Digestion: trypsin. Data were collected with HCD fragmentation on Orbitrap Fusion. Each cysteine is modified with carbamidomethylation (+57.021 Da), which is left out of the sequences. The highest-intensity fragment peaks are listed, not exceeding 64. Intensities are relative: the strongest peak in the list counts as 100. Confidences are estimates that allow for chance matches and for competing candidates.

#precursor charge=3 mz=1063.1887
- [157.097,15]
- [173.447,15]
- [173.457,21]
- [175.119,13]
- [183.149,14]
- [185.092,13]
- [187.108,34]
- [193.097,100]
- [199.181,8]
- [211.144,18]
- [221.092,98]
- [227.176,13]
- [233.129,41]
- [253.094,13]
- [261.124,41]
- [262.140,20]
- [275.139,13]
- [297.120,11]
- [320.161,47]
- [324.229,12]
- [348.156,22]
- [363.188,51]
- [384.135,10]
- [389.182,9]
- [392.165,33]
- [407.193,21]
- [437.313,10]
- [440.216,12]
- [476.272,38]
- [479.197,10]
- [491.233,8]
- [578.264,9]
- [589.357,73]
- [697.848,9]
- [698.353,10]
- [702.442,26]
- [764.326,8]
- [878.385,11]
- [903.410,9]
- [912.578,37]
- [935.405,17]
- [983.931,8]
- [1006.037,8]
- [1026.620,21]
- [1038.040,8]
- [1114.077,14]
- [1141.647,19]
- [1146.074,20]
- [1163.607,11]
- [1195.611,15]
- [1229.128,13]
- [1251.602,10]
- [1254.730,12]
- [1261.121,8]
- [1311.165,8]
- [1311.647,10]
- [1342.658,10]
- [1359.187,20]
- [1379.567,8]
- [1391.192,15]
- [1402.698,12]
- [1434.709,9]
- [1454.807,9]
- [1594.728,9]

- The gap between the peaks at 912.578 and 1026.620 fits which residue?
  Gap of 114.042 observed, consistent with residue mass 114.043 for asparagine (N).

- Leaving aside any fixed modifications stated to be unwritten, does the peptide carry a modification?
  The answer is yes: oxidation on M14.

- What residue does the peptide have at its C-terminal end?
  It is lysine (K).

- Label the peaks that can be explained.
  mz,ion
157.097,int. SP-CO
183.149,int. PL-CO
185.092,int. SP
187.108,int. VS
193.097,a2
199.181,int. LI-CO
211.144,int. PL
221.092,b2
227.176,int. LI
233.129,int. PY-CO
261.124,int. PY
262.140,y2
320.161,b3
324.229,int. PLI
348.156,int. SPY
363.188,y3
389.182,b4-H2O
392.165,int. PYM
407.193,b4
437.313,int. PLIL
440.216,int. LDNP
476.272,y4
479.197,int. SPYM
491.233,int. PYMV
589.357,y5
702.442,y6
912.578,y8
1006.037,y18-CH4SO^2
1026.620,y9
1038.040,y18^2
1114.077,y20-CH4SO^2
1141.647,y10
1146.074,y20^2
1163.607,y21-CH4SO^2
1195.611,y21^2
1229.128,y22-CH4SO^2
1254.730,y11
1261.121,y22^2
1342.658,y23^2
1359.187,y24-CH4SO^2
1391.192,y24^2
1402.698,y25-CH4SO^2
1434.709,y25^2
1454.807,y13

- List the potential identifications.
  GYVSPYMVTDSERM(ox)TAELDNPLILLTDK (0.99)

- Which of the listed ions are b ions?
  b2, b3 and b4.